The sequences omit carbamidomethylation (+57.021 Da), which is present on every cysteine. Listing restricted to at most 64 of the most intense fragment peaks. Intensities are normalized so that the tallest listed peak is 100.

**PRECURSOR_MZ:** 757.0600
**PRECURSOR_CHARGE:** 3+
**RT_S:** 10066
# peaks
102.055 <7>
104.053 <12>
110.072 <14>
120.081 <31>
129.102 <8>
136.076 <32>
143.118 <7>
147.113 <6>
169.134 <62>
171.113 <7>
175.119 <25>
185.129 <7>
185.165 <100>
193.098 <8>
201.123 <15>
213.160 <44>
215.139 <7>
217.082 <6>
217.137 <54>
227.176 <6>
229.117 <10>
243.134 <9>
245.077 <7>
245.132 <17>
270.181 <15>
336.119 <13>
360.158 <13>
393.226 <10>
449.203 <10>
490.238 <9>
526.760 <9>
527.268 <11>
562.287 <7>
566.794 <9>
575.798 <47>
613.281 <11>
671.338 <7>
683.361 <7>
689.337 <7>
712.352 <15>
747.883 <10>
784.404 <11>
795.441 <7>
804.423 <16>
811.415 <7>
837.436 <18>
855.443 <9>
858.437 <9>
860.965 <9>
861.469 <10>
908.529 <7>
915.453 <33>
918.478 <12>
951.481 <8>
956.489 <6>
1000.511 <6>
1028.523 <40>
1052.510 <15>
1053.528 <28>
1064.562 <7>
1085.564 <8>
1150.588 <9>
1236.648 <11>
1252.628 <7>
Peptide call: VLGYDLLELSLHGPQETLDR at M+1
P(correct): 90%
Close rivals: none
Theoretical neutral mass: 2267.1798 Da
Backbone bonds with an ion: 12 of 19
Protein's organism: Homo sapiens
Measured neutral mass: 2268.158 Da (M+1 peak)
Fragment ions: y1 175.119 | y7 858.437 | y8 915.453 | y9 1052.510 | y9++ 526.760 | y11 1252.628 | y12++ 683.361 | y13++ 747.883 | y14++ 804.423 | y15++ 860.965 | y16++ 918.478 | y18++ 1028.523 | b2 213.160 | b3 270.181 | a2 185.165 | internal GYD 336.119 | internal LGYD 449.203 | imm(E) 102.055 | imm(H) 110.072 | imm(Y) 136.076 | y15++ isotope 861.469

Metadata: Source organism: Homo sapiens. The proteins were cleaved with trypsin. Dissociation method: HCD.